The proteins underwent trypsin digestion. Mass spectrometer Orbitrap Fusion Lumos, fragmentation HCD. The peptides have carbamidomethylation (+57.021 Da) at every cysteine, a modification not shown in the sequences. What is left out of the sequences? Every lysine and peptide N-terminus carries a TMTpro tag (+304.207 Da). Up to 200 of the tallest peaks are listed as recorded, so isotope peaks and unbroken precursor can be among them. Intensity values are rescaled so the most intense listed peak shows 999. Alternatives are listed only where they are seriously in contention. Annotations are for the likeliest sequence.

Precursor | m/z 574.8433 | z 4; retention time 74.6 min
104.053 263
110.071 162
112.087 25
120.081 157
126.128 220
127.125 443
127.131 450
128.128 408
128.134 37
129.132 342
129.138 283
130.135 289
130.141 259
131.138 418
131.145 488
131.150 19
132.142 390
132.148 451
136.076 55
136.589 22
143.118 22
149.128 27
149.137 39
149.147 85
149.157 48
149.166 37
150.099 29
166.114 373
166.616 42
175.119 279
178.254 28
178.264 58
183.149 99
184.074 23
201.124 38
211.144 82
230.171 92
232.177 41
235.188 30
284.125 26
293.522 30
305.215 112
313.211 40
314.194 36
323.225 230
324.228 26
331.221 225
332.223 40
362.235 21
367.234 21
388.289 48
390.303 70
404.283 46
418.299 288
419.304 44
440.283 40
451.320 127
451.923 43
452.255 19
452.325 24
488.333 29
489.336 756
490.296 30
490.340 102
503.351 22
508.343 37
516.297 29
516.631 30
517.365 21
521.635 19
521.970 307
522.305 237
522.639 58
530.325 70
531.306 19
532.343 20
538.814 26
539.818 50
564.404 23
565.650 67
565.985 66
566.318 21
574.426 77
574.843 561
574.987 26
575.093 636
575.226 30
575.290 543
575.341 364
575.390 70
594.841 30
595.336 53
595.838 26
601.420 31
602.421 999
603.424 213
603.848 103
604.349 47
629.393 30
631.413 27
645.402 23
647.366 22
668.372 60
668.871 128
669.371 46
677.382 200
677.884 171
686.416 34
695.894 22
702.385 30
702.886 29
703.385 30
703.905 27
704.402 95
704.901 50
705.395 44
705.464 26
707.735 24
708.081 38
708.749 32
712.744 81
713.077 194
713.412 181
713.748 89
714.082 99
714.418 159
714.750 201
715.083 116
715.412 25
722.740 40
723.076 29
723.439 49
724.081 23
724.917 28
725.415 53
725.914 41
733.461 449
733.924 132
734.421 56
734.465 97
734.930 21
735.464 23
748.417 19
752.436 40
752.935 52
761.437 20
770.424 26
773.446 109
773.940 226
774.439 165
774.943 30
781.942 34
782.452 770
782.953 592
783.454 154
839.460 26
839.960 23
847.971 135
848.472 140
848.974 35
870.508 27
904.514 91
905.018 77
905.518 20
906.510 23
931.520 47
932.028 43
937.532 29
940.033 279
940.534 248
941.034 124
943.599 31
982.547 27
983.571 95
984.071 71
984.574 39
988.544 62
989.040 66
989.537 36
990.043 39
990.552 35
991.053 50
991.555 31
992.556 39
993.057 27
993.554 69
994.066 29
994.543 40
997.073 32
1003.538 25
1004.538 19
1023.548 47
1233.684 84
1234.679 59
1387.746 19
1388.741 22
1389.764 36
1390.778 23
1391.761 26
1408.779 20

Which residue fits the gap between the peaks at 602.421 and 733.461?
Gap: 131.040 | Match: methionine (M) | Residue mass: 131.040

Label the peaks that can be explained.
175.119: y1 | 331.221: y2 | 166.114: y2^2 | 293.522: y4^3 | 539.818: y6^2 | 603.848: y7^2 | 677.382: y8^2 | 451.923: y8^3 | 733.924: y9^2 | 782.452: y10^2 | 521.970: y10^3 | 847.971: y11^2 | 565.650: y11^3 | 904.514: y12^2 | 940.033: y13^2 | 418.299: b1 | 489.336: b2 | 602.421: b3 | 733.461: b4 | 943.599: b6 | 983.571: b12^2 | 708.081: b13^3 | 313.211: y2-18 | 314.194: y2-17 | 531.306: y6-17^2 | 594.841: y7-18^2 | 595.336: y7-17^2 | 668.372: y8-18^2 | 668.871: y8-17^2 | 724.917: y9-18^2 | 725.415: y9-17^2 | 773.446: y10-18^2 | 773.940: y10-17^2 | 839.460: y11-17^2 | 931.520: y13-17^2 | 390.303: a1 | 705.464: a4 | 574.843: precursor^4 | 183.149: internal PL-28 | 211.144: internal PL | 748.417: internal AEKD | 104.053: immonium M | 112.087: immonium R-17 | 120.081: immonium F | 305.215: intact tag | 126.128: tag reporter | 127.125: tag reporter | 127.131: tag reporter | 128.128: tag reporter | 128.134: tag reporter | 129.132: tag reporter | 129.138: tag reporter | 130.135: tag reporter | 130.141: tag reporter | 131.138: tag reporter | 131.145: tag reporter | 131.150: tag reporter | 132.142: tag reporter | 132.148: tag reporter | 166.616: y2^2 13C | 332.223: y2 13C | 419.304: b1 13C | 452.255: y8^3 13C | 490.340: b2 13C | 522.305: y10^3 13C | 522.639: y10^3 13C2 | 565.985: y11^3 13C | 566.318: y11^3 13C2 | 575.093: precursor^4 13C | 575.341: precursor^4 13C2 | 595.838: y7-17^2 13C | 603.424: b3 13C | 604.349: y7^2 13C | 669.371: y8-17^2 13C | 677.884: y8^2 13C | 725.914: y9-17^2 13C | 734.421: y9^2 13C | 734.465: b4 13C | 735.464: b4 13C2 | 774.439: y10-17^2 13C | 774.943: y10-17^2 13C2 | 782.953: y10^2 13C | 783.454: y10^2 13C2 | 839.960: y11-17^2 13C | 848.472: y11^2 13C | 848.974: y11^2 13C2 | 905.018: y12^2 13C | 905.518: y12^2 13C2 | 932.028: y13-17^2 13C | 940.534: y13^2 13C | 941.034: y13^2 13C2 | 984.071: b12^2 13C | 984.574: b12^2 13C2

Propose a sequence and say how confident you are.
IALMPLFQAEKDRR
Chance of being right: 99%